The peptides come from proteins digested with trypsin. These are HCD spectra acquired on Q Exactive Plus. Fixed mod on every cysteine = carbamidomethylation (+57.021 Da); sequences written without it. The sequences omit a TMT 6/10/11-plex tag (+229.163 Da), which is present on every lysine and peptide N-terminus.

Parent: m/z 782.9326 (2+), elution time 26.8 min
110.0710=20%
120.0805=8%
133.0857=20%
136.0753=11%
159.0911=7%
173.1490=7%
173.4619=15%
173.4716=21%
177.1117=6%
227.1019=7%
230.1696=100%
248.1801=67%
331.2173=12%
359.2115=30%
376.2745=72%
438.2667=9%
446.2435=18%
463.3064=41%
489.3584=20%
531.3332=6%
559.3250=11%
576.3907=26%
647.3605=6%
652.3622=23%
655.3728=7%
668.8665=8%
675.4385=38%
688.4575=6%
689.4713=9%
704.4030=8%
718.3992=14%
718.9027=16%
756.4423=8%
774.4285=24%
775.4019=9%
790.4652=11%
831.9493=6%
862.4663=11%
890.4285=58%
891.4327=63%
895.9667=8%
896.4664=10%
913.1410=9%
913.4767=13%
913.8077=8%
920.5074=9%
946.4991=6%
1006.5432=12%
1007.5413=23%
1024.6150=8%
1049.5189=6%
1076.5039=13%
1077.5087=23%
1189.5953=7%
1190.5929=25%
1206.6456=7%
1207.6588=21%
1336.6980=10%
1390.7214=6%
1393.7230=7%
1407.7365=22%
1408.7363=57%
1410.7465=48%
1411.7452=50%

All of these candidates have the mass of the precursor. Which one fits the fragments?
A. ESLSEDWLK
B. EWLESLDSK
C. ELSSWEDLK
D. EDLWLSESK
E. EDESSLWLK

A; ESLSEDWLK.

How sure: high, 99%
Fragment matches:
* 159.09 = immonium W
* 230.17 = whole tag
* 331.22 = a1
* 359.21 = b1
* 376.27 = y1
* 446.24 = b2
* 489.36 = y2
* 531.33 = a3
* 559.33 = b3
* 675.44 = y3
* 774.43 = prec-NH3++
* 775.40 = b5
* 790.47 = y4
* 890.43 = b6
* 891.43 = b6 isotope
* 1006.54 = y6
* 1076.50 = b7
* 1189.60 = b8
* 1206.65 = y8